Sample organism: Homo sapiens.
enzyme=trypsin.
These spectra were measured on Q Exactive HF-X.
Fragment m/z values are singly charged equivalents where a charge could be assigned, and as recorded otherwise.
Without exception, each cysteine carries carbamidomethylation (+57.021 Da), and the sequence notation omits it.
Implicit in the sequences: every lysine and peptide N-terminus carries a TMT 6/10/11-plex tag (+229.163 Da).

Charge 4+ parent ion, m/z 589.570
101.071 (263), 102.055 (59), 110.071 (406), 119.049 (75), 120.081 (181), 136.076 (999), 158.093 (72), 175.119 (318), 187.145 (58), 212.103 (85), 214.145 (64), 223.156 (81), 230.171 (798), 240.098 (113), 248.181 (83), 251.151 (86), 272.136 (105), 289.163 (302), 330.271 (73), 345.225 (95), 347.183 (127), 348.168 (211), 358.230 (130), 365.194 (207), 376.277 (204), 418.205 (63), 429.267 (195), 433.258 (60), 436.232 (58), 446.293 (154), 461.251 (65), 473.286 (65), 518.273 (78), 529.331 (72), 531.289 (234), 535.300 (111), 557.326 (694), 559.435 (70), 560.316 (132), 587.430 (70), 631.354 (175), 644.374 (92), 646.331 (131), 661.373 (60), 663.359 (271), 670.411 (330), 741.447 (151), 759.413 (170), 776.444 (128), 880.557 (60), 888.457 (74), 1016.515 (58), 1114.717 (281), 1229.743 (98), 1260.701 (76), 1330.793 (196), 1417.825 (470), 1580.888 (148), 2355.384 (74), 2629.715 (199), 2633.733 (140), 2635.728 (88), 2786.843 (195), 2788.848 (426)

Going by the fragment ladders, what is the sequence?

Precursor at m/z 589.570 and 4+, hence neutral mass 2354.251 Da.

Start at 19.018 (water plus a proton) and follow the y series from the C-terminus:
y1 175.119: +156.101 = R
y3 345.225: +170.106 = a gap consistent with A + V, or G + L/I
y4 473.286: +128.061 = Q
y5 560.316: +87.030 = S
y6 631.354: +71.038 = A
y7 759.413: +128.059 = Q
y8 888.457: +129.044 = E
y9 1016.515: +128.058 = Q
Last y ion to whole peptide (MH+): 1338.74 = a gap, left open

b ions, from the N-terminus, starting at a proton (1.007):
b1 358.230: +357.223 = Q with the terminal +229.16
b2 429.267: +71.037 = A
b3 557.326: +128.059 = Q
b4 670.411: +113.085 = L/I
b5 741.447: +71.036 = A

The complement of y 1016.515 lies 598.30 from b 741.447: a gap, left open

Combined: QAQLA(598.30 Da)QEQASQ(170.106 Da)R. These steps give only the mass of each gap. I and L are not distinguished.

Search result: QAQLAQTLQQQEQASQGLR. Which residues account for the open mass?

598.30 = QTLQQ (calculated 598.307)
170.106 = GL (calculated 170.106)
Peptide mass: 2354.251 Da (calculated).

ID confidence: very high, 99%
Peaks accounted for: imm(Q) 101.071, imm(E) 102.055, y1-NH3 158.093, y1 175.119, cleaved tag 230.171, y3 345.225, b1 358.230, b2 429.267, y4 473.286, a3 529.331, b3 557.326, y5 560.316, y6 631.354, b4 670.411, b5 741.447, y7 759.413, y8 888.457, y9 1016.515